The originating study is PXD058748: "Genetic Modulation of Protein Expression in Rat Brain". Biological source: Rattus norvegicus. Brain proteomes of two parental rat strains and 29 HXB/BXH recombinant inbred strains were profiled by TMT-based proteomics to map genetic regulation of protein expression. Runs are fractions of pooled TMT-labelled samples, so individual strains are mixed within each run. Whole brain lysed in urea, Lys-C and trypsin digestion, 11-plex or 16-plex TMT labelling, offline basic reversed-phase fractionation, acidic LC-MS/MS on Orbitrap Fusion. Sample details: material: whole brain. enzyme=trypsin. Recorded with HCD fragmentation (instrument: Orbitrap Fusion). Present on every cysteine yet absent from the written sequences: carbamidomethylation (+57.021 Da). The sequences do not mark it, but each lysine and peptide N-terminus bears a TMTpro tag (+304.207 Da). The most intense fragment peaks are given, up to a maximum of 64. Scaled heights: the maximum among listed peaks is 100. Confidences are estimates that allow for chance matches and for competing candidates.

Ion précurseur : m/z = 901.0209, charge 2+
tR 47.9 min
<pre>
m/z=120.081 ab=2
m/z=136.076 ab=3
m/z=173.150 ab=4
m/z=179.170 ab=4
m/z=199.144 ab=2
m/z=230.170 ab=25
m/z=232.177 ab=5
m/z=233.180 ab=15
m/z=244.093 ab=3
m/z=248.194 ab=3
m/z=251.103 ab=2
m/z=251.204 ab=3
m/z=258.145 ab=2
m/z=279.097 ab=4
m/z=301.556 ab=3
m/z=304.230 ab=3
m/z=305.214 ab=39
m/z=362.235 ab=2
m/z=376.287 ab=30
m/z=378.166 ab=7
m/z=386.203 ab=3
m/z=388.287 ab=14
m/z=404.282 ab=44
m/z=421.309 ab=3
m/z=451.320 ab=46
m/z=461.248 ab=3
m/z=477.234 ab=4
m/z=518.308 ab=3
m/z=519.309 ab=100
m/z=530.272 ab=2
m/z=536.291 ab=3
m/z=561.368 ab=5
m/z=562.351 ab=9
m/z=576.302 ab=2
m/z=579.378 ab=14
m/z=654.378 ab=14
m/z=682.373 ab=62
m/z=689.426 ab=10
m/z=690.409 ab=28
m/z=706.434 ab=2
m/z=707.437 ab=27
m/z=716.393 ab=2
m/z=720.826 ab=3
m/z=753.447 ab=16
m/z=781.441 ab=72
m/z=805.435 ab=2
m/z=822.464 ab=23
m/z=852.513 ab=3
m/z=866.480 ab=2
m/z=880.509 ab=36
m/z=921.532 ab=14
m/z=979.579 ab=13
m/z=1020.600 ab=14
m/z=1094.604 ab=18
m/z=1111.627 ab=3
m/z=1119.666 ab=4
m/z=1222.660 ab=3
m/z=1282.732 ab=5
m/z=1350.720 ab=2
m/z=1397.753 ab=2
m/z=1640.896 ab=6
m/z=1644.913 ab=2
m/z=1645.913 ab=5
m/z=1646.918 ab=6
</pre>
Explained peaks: b2 (519.309), b4 (781.441), b3 (682.373), y1 (451.320), b1 (404.282), whole tag (305.214), b5 (880.509), a1 (376.287), y3-NH3 (690.409), y3 (707.437), y4 (822.464), b7 (1094.604), a4 (753.447), y5 (921.532), y2 (579.378), y6 (1020.600), a3 (654.378), b6 (979.579), y3-H2O (689.426), y2-NH3 (562.351), internal-DYV (378.166), y2-H2O (561.368), y8 (1282.732), y7 (1119.666), internal-DY (279.097), internal-DYVV (477.234), b8 (1222.660), a5 (852.513), Y immonium (136.076), internal-DQ (244.093), internal-VV (199.144), y4-NH3 (805.435), y9 (1397.753), internal-DY-CO (251.103), b9 (1350.720)
Assignment: VDYVVVDQQK, 99%
PTMs: only the fixed ones
Elemental formula: C69[13C]14H135N15[15N]4O24
Mass error: -0.3 ppm
Cleavages seen: 9 of 9
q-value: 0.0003